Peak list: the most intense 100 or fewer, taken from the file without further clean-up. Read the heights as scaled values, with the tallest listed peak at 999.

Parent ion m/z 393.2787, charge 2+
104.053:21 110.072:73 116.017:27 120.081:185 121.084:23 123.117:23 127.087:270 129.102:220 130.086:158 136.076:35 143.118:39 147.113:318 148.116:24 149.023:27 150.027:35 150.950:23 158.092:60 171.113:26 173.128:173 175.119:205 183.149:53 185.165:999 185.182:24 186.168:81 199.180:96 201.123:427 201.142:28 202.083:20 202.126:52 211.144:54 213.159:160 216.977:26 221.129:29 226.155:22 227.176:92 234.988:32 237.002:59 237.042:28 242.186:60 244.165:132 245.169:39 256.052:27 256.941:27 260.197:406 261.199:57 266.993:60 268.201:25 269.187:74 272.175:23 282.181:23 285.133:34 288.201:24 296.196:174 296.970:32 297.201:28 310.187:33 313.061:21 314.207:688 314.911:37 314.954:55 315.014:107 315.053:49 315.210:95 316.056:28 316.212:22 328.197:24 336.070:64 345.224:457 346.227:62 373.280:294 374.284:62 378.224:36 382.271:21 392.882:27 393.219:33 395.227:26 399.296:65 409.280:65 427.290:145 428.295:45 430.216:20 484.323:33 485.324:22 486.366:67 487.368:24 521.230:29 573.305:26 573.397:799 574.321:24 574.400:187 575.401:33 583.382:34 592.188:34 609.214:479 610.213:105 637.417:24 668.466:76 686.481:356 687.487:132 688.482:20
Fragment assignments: 147.113 [y1], 260.197 [y2], 373.280 [y3], 486.366 [y4], 573.397 [y5], 686.481 [y6], 213.159 [b2], 129.102 [y1-H2O], 130.086 [y1-NH3], 242.186 [y2-H2O], 668.466 [y6-H2O], 282.181 [b3-H2O], 185.165 [a2], 296.196 [int. LSI-H2O], 314.207 [int. LSI], 427.290 [int. LSIL], 148.116 [y1 isotope], 186.168 [a2 isotope], 261.199 [y2 isotope], 297.201 [int. LSI-H2O isotope], 374.284 [y3 isotope], 428.295 [int. LSIL isotope], 487.368 [y4 isotope], 574.400 [y5 isotope], 575.401 [y5 2nd isotope], 687.487 [y6 isotope]
Sequence: VLSILLK (fairly high); alternatively VISILIK (very low)
Modified residues: none; Molecular formula: C38H72N8O9; Calculated mass: 784.5422 Da; Precursor error: +0.8 ppm; Matched intensity: 53%; Cleavages seen: 6 of 6; Neutral mass: 784.543 Da; Order not fixed by the main ion series: none

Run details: Species sampled: Homo sapiens. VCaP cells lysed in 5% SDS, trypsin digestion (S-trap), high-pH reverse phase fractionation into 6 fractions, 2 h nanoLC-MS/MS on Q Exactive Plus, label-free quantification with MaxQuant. Experimental condition: strain: VCaP; material: prostate cancer cell line. The digesting enzyme was trypsin. Setup: Q Exactive Plus, HCD.